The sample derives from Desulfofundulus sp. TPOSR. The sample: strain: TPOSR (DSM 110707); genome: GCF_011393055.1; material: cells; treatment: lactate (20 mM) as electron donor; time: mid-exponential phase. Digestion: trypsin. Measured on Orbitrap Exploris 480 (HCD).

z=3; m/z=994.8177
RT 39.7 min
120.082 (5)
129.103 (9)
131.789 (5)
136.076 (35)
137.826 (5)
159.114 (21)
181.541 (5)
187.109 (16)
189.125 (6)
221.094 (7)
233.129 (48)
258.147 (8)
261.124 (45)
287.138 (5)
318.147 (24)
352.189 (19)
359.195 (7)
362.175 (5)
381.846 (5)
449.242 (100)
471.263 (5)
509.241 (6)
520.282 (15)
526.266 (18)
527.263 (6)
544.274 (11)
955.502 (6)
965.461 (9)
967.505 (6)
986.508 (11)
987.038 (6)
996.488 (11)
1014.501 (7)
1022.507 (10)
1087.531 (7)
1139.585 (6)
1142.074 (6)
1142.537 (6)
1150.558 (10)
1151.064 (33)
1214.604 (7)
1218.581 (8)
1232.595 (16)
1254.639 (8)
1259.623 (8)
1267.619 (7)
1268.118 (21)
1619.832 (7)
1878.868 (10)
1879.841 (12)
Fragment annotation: y(2) (189.125); y(3) (352.189); y(4) (449.242); y(5) (520.282); y(11) (1267.619); b(2) (187.109); b(3) (258.147); b(4) (359.195); b(6) (544.274); b(18)(2+) (965.461); b(21)(2+) (1150.558); b(6)-H2O (526.266); a(2) (159.114); int YG (221.094); int PY-CO (233.129); int PY (261.124); int ATN (287.138); int PYG (318.147); imm. Y (136.076)
Suggested sequence: SVATNALGEDYMKTHPDVLEQYAPYGL, probable, 90%
Modified residues: none; Molecular formula: C133H200N32O44S; Monoisotopic mass: 2981.4117 Da; Precursor error: +6.6 ppm; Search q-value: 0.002